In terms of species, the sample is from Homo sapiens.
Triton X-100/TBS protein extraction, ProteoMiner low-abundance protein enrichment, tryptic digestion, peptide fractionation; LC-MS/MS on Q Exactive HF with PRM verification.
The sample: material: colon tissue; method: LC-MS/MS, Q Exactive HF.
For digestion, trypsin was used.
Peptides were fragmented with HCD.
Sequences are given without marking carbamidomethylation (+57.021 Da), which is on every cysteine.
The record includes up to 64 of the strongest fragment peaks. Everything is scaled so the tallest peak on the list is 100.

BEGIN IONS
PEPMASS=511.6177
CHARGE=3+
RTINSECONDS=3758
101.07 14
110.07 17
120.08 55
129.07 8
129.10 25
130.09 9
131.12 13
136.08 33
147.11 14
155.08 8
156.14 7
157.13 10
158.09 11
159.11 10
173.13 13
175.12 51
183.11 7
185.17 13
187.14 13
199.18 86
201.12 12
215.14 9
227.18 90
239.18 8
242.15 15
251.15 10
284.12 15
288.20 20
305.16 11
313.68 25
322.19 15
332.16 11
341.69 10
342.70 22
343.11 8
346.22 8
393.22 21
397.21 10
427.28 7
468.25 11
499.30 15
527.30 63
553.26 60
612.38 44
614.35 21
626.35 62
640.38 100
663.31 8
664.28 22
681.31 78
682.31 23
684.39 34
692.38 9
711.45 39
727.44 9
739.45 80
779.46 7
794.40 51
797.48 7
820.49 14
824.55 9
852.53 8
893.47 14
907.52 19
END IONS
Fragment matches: 175.12 (y1) | 322.19 (y2) | 393.22 (y3) | 553.26 (y4) | 681.31 (y5) | 794.40 (y6) | 893.47 (y7) | 527.30 (b5) | 640.38 (b6) | 739.45 (b7) | 852.53 (b8) | 158.09 (y1-NH3) | 305.16 (y2-NH3) | 499.30 (a5) | 612.38 (a6) | 711.45 (a7) | 242.15 (internal-IQ) | 101.07 (Q immonium) | 120.08 (F immonium)
Proposed peptide: LRDAAIVIQCAFR
Posterior probability: 0.99
Formula: C67H113N21O18S | Bond coverage: 8 of 12 | Source protein: Unconventional myosin-Vb (MYO5B, Q9ULV0) | Residues: 883-895 | Order taken from the database: L1-A5